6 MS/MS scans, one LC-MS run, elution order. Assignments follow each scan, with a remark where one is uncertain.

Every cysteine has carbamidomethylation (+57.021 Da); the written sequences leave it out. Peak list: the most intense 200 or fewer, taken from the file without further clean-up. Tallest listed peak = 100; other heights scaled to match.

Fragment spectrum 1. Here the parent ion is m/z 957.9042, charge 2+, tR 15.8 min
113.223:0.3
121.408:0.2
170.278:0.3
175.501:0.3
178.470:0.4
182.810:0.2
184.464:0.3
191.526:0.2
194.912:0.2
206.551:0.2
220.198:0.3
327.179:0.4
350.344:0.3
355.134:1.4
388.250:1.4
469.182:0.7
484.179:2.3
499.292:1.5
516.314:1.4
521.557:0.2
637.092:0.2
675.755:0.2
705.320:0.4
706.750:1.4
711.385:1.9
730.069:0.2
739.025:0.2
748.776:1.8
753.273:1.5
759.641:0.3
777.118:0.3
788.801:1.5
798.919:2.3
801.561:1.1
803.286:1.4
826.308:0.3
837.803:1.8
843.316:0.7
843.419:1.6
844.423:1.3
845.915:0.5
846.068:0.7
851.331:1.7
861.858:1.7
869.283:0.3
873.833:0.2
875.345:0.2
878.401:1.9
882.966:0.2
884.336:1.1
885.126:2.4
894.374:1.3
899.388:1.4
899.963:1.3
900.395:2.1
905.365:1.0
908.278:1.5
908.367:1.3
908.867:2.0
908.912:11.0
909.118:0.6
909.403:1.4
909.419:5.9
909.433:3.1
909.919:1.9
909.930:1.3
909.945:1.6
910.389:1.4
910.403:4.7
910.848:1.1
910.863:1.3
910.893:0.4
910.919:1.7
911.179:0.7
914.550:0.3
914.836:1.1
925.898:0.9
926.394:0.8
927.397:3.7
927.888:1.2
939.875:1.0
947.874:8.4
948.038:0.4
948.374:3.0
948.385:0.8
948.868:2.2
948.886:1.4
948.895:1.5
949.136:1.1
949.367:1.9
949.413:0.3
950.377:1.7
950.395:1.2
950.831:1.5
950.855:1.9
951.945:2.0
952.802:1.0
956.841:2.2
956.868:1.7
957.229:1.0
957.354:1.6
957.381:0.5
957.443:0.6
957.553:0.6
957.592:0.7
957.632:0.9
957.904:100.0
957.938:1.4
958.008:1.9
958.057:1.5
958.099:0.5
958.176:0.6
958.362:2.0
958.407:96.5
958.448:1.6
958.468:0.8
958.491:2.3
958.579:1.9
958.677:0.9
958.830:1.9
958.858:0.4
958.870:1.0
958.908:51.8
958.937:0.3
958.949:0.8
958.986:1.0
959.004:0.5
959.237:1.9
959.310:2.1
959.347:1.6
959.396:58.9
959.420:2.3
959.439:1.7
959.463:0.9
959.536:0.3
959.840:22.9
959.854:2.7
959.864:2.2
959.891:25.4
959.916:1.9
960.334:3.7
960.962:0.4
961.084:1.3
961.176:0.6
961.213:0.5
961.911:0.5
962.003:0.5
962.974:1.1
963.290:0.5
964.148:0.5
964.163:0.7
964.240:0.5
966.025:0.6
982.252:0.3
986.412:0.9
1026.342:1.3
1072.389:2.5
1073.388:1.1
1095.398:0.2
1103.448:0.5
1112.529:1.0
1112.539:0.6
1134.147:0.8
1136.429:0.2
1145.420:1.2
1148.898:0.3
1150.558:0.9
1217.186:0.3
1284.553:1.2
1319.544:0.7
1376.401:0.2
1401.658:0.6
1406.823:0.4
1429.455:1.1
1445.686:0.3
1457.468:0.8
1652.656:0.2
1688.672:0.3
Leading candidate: KAGLESGAEPGDGDS[+79.9663]DTTK
How sure: 25%
Close rivals: KAGLESGAEPGDGDSDTT[+79.9663]K (5%); KAGLESGAEPGDGDSDT[+79.9663]TK (5%)
Peak annotations for the first candidate:
y7	803.29
y10 +PGD	1072.39
b5	499.29
b9	843.42
b12 +PGD	1112.53
y11-H3PO4	1103.45
precursor-H3PO4²⁺	908.91
precursor-H2O²⁺	948.90
precursor²⁺	957.90
b9 M+1	844.42
precursor-H3PO4²⁺ M+1	909.42
precursor-H3PO4²⁺ M+2	909.92
y10 M+1	1073.39

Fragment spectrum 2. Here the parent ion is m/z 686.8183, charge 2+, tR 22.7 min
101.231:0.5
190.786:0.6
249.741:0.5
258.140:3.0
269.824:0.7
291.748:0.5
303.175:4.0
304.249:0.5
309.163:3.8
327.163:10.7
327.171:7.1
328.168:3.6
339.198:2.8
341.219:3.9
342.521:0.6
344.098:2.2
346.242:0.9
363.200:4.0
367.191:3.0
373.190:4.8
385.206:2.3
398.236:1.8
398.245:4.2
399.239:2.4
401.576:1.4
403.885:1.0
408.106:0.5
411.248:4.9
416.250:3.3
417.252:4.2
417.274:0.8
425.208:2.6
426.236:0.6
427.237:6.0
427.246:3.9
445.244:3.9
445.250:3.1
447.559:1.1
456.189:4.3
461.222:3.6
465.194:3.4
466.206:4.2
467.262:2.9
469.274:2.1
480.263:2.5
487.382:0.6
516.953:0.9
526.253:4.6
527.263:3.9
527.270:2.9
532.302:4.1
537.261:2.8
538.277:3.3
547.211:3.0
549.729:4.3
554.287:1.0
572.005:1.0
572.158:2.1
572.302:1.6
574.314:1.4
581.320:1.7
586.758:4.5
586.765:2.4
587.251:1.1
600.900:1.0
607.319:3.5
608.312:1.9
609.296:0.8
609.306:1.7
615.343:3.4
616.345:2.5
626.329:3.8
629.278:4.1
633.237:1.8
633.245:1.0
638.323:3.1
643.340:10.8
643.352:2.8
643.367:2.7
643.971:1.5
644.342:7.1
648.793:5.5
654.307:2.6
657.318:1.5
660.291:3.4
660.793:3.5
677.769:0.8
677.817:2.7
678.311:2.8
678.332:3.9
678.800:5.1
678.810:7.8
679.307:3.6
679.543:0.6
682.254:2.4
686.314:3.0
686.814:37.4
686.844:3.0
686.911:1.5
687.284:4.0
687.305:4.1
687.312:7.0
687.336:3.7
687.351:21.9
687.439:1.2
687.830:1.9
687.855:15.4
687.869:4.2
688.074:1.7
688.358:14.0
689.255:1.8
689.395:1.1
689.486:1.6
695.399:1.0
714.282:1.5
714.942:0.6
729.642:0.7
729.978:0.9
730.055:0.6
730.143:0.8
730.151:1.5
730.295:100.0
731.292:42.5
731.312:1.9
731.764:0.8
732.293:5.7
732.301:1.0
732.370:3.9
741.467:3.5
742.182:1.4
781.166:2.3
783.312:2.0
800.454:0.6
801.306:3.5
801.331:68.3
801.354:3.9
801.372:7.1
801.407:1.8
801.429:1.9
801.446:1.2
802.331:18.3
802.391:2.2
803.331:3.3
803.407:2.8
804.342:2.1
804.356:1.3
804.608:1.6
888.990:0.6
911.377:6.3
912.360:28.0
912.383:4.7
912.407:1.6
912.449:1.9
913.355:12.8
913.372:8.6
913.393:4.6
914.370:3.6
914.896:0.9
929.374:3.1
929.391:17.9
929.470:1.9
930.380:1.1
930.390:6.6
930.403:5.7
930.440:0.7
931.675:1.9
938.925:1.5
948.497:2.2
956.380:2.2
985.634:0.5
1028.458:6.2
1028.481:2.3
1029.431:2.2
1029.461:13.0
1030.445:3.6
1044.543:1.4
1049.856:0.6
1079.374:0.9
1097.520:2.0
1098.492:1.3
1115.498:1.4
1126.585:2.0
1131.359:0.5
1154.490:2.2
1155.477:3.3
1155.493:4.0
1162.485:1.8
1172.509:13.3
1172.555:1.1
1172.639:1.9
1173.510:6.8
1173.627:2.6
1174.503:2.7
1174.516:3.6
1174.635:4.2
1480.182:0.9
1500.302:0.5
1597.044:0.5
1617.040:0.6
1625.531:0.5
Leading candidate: SLGSVQAPSY[+79.9663]GAR
How sure: 99%
Close rivals: n/a
Peak annotations:
y3 +GAR	303.18
y5 +SY[+79.9663]	633.24
y6 +P	730.30
y7 +A	801.33
y8 +Q	929.39
y8²⁺	465.19
y9 +V	1028.46
y10 +S	1115.50
y11 +G	1172.51
y11²⁺	586.76
b3 +SLG	258.14
b6 +SVQ	572.30
b7 +A	643.34
y7-H2O	783.31
y8-H2O	911.38
y8-NH3	912.36
y8-H2O²⁺	456.19
y10-NH3²⁺	549.73
y11-H2O	1154.49
y11-NH3	1155.48
b4-H2O	327.16
b5-H2O	426.24
b6-H2O	554.29
a7	615.34
precursor-H2O²⁺	677.82
precursor-NH3²⁺	678.31
precursor²⁺	686.81
b4-H2O M+1	328.17
a7 M+1	616.35
y6 M+1	731.29
y6 M+2	732.29
y8-H2O M+1	912.38
y8 M+1	930.39
y11 M+1	1173.51
y11 M+2	1174.52

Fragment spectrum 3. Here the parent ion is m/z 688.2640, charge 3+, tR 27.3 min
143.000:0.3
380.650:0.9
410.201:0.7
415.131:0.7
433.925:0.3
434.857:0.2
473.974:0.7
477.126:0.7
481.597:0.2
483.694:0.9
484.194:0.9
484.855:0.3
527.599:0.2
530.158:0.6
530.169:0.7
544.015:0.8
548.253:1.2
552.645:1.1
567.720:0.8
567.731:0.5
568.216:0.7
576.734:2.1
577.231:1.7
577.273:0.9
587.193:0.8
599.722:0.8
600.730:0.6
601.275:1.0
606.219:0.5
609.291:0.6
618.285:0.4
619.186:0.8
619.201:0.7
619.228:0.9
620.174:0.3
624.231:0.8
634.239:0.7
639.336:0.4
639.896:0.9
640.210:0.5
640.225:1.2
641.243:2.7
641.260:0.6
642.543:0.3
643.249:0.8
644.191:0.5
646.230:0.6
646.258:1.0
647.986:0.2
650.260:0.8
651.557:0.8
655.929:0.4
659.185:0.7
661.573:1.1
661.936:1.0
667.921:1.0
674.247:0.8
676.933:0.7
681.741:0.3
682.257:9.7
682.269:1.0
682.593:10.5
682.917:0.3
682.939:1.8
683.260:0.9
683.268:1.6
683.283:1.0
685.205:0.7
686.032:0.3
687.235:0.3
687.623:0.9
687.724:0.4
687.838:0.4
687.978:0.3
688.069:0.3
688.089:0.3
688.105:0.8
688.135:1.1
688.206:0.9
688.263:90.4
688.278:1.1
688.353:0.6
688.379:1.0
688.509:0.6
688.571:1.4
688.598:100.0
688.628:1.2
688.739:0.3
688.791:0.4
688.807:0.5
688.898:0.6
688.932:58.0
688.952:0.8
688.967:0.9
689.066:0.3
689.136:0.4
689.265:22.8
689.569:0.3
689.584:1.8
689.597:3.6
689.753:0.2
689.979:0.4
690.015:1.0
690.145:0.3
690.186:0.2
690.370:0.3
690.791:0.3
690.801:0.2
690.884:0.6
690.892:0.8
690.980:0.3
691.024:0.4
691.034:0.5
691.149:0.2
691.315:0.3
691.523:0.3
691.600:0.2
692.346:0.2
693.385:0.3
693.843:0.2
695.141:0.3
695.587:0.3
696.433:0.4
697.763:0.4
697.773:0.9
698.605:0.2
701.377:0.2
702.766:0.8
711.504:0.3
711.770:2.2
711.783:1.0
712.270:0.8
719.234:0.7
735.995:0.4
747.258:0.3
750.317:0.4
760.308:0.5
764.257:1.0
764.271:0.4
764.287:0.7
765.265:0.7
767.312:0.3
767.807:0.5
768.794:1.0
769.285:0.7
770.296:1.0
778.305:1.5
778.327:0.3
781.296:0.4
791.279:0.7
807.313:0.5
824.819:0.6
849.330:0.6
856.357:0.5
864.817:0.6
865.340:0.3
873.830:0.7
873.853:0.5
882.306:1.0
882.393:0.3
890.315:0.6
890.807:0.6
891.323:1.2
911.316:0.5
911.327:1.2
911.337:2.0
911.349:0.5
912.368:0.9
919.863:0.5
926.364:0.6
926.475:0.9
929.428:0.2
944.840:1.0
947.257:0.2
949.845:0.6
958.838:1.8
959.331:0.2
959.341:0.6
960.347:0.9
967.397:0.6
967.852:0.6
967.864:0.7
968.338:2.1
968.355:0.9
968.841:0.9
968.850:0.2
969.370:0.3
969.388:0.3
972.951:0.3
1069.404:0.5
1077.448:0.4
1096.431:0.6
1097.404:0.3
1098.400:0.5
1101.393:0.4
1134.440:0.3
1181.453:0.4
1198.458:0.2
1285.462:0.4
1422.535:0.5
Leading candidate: AGGGATPVSS[+79.9663]PS[+79.9663]RS[+79.9663]LRS[+79.9663]R
How sure: 30%
Close rivals: n/a
Peak annotations:
y5	778.31
y7 +S[+79.9663]R	1101.39
y8 +P	1198.46
y8²⁺	599.72
y12²⁺	824.82
y16²⁺	967.86
b10	865.34
b13²⁺ +PS[+79.9663]R	643.25
b17²⁺	944.84
y5-H2O²⁺	380.65
b13-H2O²⁺	634.24
precursor-H2O³⁺	682.27
precursor³⁺	688.26

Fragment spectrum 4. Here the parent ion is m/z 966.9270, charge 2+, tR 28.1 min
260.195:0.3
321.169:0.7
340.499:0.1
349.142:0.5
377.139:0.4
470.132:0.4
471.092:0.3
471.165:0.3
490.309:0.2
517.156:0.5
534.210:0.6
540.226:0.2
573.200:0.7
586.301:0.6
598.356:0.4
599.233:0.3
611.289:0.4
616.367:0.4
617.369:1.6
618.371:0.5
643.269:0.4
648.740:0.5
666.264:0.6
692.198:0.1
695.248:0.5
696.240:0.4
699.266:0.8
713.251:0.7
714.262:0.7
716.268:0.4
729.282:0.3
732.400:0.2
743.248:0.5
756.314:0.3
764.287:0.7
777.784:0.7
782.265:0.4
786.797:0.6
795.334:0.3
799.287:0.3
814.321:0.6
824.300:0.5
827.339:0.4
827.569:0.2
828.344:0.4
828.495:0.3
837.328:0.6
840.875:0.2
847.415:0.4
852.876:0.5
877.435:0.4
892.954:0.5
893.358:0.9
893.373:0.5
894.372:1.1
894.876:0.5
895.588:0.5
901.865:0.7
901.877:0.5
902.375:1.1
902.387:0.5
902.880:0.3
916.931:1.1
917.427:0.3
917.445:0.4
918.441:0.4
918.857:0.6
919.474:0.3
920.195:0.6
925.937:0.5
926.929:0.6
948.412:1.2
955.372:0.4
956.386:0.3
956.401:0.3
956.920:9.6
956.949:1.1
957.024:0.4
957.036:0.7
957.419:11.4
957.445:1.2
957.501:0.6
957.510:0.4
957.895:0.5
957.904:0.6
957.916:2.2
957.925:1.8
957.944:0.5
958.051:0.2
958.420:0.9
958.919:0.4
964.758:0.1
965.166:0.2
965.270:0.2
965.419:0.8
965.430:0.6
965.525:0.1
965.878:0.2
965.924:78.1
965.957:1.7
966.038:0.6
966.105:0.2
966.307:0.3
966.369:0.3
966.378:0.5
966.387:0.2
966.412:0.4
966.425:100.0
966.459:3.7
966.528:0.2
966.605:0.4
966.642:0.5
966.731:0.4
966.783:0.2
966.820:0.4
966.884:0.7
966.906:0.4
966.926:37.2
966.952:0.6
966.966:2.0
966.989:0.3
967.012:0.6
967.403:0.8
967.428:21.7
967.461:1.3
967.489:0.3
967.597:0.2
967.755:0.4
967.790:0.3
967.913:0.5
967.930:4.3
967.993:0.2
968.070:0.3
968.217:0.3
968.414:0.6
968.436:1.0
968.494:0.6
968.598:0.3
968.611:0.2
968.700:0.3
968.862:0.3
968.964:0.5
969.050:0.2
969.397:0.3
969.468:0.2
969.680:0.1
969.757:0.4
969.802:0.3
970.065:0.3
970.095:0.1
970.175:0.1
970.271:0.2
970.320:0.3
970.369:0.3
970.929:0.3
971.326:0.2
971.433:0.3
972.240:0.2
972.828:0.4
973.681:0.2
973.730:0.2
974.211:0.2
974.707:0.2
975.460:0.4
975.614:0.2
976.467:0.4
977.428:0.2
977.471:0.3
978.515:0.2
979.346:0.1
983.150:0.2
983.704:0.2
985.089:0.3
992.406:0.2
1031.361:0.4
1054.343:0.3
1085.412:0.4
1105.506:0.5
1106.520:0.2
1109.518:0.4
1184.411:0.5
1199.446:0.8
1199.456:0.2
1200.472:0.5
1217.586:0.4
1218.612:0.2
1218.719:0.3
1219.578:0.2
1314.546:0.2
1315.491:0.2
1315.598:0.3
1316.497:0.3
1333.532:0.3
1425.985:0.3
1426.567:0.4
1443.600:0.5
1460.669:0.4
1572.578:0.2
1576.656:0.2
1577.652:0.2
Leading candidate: not identified

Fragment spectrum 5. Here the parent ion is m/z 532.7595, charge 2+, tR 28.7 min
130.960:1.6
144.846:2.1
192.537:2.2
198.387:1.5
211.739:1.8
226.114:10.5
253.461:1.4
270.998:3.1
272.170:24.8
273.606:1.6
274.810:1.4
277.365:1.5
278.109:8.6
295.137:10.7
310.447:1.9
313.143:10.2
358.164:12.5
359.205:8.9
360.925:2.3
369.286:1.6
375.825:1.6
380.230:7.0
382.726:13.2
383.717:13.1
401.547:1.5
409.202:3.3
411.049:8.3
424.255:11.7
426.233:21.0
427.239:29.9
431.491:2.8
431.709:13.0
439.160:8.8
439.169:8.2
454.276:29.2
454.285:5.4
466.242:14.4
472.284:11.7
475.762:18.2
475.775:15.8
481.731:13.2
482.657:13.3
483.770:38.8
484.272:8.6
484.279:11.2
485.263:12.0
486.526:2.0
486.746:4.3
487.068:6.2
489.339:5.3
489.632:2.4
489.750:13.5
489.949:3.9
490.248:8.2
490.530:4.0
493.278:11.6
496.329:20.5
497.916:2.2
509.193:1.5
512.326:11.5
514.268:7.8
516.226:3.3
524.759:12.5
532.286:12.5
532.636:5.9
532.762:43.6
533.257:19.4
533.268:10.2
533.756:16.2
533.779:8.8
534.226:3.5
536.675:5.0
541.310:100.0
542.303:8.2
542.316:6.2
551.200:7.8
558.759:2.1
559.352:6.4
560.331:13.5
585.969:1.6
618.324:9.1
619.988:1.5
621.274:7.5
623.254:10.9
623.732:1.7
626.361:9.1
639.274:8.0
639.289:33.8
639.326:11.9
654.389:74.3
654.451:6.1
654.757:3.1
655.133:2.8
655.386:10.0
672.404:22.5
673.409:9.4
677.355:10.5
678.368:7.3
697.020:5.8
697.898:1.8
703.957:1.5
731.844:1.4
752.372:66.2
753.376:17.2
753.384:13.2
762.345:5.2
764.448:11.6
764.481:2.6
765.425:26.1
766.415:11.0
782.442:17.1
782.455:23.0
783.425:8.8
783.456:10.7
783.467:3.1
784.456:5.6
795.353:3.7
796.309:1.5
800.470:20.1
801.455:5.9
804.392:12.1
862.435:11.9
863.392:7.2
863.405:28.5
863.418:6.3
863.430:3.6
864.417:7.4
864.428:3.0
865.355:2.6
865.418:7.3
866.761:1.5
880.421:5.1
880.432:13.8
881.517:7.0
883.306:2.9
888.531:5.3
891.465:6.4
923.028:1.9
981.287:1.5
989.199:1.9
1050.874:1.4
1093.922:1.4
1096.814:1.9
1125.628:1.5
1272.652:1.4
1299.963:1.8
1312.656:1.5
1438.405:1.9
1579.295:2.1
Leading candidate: SPQLSLS[+79.9663]PR
How sure: 90%
Close rivals: SPQLS[+79.9663]LSPR (10%)
Peak annotations for the first candidate:
y2 +PR	272.17
y3 +S[+79.9663]	439.17
y5 +SL	639.29
y6 +L	752.37
y7 +Q	880.43
b4	426.23
b6 +SL	626.36
y4-H3PO4	454.28
y5-H3PO4	541.31
y5-H2O	621.27
y6-H3PO4	654.39
y7-H3PO4	782.46
y7-H2O	862.44
y7-NH3	863.41
y7-H2O²⁺	431.71
b3-H2O	295.14
b4-NH3	409.20
precursor-H3PO4²⁺	483.77
precursor²⁺	532.76
precursor-H3PO4²⁺ M+1	484.27
precursor²⁺ M+1	533.27
y5-H3PO4 M+1	542.32
y6 M+1	753.38
y7-H3PO4 M+1	783.46
y7-H3PO4 M+2	784.46

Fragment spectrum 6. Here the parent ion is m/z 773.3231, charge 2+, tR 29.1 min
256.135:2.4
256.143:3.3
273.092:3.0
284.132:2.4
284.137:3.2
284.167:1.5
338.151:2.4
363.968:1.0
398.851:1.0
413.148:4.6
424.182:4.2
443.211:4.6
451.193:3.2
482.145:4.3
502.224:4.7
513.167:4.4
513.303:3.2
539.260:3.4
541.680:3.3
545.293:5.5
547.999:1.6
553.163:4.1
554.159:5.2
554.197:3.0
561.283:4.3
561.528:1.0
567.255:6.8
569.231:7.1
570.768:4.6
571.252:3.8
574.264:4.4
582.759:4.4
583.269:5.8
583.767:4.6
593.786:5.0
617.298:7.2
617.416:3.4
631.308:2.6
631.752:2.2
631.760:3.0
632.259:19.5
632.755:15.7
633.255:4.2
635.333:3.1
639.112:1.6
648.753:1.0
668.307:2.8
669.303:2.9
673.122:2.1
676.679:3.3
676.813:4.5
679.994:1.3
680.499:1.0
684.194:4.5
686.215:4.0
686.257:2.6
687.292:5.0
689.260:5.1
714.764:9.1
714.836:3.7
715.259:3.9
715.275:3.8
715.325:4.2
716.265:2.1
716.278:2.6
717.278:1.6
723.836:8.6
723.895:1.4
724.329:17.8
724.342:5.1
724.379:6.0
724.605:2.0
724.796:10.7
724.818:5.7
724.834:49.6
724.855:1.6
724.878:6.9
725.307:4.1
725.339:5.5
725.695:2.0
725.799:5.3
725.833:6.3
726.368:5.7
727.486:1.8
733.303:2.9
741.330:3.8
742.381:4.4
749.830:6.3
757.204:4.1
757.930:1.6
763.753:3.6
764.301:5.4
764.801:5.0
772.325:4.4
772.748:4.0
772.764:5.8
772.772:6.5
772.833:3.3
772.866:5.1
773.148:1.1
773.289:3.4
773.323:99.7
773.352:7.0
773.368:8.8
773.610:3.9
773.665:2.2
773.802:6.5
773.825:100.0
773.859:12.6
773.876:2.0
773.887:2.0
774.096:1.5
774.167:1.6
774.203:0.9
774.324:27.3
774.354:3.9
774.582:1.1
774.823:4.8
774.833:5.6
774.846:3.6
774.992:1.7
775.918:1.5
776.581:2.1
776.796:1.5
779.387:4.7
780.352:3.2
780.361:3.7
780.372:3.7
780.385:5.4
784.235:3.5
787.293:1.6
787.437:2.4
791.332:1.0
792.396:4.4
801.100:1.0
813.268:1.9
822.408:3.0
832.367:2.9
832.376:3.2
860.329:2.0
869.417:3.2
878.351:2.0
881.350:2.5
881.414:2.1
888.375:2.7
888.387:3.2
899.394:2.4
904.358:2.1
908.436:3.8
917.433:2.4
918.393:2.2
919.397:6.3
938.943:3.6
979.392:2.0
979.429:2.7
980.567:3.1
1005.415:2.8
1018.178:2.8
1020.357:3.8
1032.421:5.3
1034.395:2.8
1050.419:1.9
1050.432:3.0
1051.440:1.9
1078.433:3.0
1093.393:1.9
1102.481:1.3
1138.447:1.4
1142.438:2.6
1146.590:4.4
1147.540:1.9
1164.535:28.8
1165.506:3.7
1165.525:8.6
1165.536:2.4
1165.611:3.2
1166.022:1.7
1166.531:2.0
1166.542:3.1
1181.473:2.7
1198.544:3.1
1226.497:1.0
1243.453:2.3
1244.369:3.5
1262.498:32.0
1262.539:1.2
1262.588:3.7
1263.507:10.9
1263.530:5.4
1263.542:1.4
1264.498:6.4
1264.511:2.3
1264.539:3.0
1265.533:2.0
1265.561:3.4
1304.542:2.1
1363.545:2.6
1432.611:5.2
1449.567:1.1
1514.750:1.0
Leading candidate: PWPDATYGTGS[+79.9663]ASR
How sure: 45%
Close rivals: PWPDATYGTGSAS[+79.9663]R (40%); PWPDATYGT[+79.9663]GSASR (15%)
Peak annotations for the first candidate:
y7	715.28
y8 +Y	878.35
y9 +T	979.39
y10 +A	1050.43
y12 +PD	1262.50
y12²⁺	631.76
y13²⁺ +W	724.80
b2 +PW	284.14
b5 +PDA	567.26
b6 +T	668.31
b8 +YG	888.39
y7-H3PO4	617.30
y8-H3PO4	780.36
y8-H2O	860.33
y9-H3PO4	881.41
y10-H2O	1032.42
y12-H3PO4	1164.54
y12-H3PO4²⁺	582.76
a2	256.14
a5	539.26
precursor-H3PO4²⁺	724.33
precursor-H2O²⁺	764.30
precursor²⁺	773.32
y7 M+1	716.28
y7 M+2	717.28
precursor-H2O²⁺ M+1	764.80
y10 M+1	1051.44
y12-H3PO4 M+1	1165.54
y12-H3PO4 M+2	1166.53
y12 M+1	1263.51

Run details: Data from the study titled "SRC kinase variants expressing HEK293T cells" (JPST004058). The material is from Homo sapiens. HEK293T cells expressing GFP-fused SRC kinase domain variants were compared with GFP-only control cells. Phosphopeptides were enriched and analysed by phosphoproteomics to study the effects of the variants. Sample details: strain: HEK293T; material: cell lysate; extract: TiO2 phosphopeptide enrichment. The digesting enzyme was trypsin.